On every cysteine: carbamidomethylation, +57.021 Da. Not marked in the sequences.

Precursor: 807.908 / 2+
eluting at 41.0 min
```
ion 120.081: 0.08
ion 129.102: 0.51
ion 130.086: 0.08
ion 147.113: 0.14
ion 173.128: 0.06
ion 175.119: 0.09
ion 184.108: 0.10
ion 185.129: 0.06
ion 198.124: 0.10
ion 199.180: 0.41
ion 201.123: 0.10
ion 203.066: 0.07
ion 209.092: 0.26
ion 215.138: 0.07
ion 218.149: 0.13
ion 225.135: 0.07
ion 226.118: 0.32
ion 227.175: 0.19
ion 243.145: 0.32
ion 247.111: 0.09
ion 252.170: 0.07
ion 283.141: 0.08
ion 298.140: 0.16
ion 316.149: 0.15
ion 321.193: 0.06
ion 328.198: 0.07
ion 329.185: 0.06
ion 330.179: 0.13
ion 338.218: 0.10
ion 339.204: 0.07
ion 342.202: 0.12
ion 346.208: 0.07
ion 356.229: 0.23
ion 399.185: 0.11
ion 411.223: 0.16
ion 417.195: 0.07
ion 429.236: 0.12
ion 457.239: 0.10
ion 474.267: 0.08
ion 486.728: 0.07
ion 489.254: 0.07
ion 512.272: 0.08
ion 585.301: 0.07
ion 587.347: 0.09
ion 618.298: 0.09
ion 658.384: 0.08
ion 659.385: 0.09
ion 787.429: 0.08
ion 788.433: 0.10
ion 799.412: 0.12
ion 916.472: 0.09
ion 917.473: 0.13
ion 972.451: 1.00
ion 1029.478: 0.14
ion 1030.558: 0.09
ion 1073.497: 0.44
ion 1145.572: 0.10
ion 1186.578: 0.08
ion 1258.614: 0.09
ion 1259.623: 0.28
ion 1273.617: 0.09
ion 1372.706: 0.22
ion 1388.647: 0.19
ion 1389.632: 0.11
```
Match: LIDSLTPQEEQWR (0.99)
Mods: none; Monoisotopic mass: 1613.8049 Da; Matched intensity: 38%; Cleavages seen: 8 of 12; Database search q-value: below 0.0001; Neutral mass: 1613.801 Da; Order not fixed by the main ion series: P7-E9, Q11-W12
Fragment ions: {"175.12": "y(1)", "489.25": "y(3)", "618.30": "y(4)", "972.45": "y(7)", "486.73": "y(7)++", "1073.50": "y(8)", "1186.58": "y(9)", "1273.62": "y(10)", "1388.65": "y(11)", "227.18": "b(2)", "342.20": "b(3)", "429.24": "b(4)", "411.22": "b(4)-H2O", "199.18": "a(2)", "298.14": "internal-IDS-H2O", "316.15": "internal-IDS", "417.20": "internal-DSLT"}

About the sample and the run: The enzyme used for digestion was trypsin. Mass spectrometer: Q Exactive. Fragmentation method: HCD.